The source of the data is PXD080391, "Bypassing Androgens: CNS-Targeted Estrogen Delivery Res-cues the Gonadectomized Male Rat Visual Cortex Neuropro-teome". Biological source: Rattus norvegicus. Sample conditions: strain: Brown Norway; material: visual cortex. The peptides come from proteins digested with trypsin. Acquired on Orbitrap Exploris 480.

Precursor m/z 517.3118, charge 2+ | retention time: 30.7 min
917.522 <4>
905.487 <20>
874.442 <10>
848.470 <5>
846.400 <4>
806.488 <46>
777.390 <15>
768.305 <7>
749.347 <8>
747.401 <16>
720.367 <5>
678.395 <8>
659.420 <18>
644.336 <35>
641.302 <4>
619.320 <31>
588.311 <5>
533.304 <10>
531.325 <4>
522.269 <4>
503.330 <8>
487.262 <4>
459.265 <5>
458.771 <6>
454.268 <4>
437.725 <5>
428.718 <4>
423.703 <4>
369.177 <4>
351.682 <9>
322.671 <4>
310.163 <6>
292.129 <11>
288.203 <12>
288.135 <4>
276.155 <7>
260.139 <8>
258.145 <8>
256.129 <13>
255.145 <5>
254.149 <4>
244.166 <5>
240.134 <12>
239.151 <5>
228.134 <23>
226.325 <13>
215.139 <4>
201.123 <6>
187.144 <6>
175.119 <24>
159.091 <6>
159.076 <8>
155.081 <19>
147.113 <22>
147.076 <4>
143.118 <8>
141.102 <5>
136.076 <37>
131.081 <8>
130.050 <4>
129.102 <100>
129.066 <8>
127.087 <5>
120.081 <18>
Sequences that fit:
* VQFGVVTRK | 0.98
Formula: C47H80N14O12; Monoisotopic mass: 1032.6080 Da; Precursor mass error: +1.0 ppm; Share of listed intensity explained: 34%; Bonds covered: 4 of 8; Protein match: Hepatocyte growth factor-regulated tyrosine kinase substrate (Hgs, Q9JJ50); Residues: 171-179; Species: Rattus norvegicus; Observed mass: 1032.609 Da; Order not fixed by the main ion series: V1-Q2, G4-V5, V6-R8
Matched peaks:
917.522 <4> = y_8-NH3+
905.487 <20> = ?
874.442 <10> = ?
848.470 <5> = ?
846.400 <4> = ?
806.488 <46> = y_7+
777.390 <15> = ?
768.305 <7> = ?
749.347 <8> = ?
747.401 <16> = ?
720.367 <5> = ?
678.395 <8> = ?
659.420 <18> = y_6+
644.336 <35> = ?
641.302 <4> = ?
619.320 <31> = ?
588.311 <5> = ?
533.304 <10> = ?
531.325 <4> = ?
522.269 <4> = ?
503.330 <8> = y_4+
487.262 <4> = ?
459.265 <5> = y_8-NH3++
458.771 <6> = y_8-H2O++
454.268 <4> = ?
437.725 <5> = ?
428.718 <4> = ?
423.703 <4> = ?
369.177 <4> = ?
351.682 <9> = ?
322.671 <4> = ?
310.163 <6> = ?
292.129 <11> = ?
288.203 <12> = ?
288.135 <4> = ?
276.155 <7> = ?
260.139 <8> = ?
258.145 <8> = ?
256.129 <13> = ?
255.145 <5> = ?
254.149 <4> = ?
244.166 <5> = ?
240.134 <12> = ?
239.151 <5> = ?
228.134 <23> = b_2+
226.325 <13> = ?
215.139 <4> = ?
201.123 <6> = ?
187.144 <6> = ?
175.119 <24> = ?
159.091 <6> = ?
159.076 <8> = ?
155.081 <19> = ?
147.113 <22> = y_1+
147.076 <4> = ?
143.118 <8> = ?
141.102 <5> = ?
136.076 <37> = ?
131.081 <8> = ?
130.050 <4> = ?
129.102 <100> = y_1-H2O+
129.066 <8> = ?
127.087 <5> = ?
120.081 <18> = F immonium